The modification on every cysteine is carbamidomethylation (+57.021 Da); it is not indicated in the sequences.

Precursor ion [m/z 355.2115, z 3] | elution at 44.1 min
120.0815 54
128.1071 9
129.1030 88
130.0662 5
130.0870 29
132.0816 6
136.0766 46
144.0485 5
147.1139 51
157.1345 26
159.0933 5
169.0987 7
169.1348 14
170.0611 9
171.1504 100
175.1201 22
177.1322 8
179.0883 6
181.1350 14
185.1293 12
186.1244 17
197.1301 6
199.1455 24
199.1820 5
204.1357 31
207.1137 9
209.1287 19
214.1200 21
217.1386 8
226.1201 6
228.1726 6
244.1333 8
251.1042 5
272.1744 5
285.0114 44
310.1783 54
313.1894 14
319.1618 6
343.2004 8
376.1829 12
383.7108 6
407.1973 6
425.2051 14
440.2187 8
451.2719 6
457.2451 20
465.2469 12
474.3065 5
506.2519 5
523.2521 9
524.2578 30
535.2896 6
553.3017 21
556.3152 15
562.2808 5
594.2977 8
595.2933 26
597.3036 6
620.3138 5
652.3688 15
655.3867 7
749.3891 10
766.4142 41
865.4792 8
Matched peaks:
  147.1139 y_1
  310.1783 y_2
  425.2051 y_3
  553.3017 y_4
  652.3688 y_5
  766.4142 y_6
  383.7108 y_6²⁺
  865.4792 y_7
  199.1455 b_2
  129.1030 y_1-H2O
  130.0870 y_1-NH3
  407.1973 y_3-H2O
  535.2896 y_4-H2O
  749.3891 y_6-NH3
  181.1350 b_2-H2O
  171.1504 a_2
  313.1894 internal VVN
  343.2004 internal VKD
  457.2451 internal NVKD
  136.0766 imm Y
Interpretation: VVVNVKDYK 99%
Mods: none
Elemental formula: C49H82N12O14
Matched intensity: 51%
Bond coverage: 7 of 8
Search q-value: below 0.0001
Protein match: SHSP domain-containing protein (A0A8R2LV58)
Species: Bombyx mori
Measured neutral mass: 1062.613 Da
Order taken from the database: none

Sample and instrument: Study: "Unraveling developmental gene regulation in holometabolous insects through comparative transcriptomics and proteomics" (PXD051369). The sample was sourced from Bombyx mori. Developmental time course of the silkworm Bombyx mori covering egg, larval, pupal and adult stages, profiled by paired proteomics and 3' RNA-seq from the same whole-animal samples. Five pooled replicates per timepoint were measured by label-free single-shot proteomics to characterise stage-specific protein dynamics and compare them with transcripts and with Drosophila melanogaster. The sample: material: whole animal; time: egg, freshly laid (white); stage: egg. Proteolysis: trypsin. Fragmentation was carried out by HCD, with Orbitrap Exploris 480 as the instrument.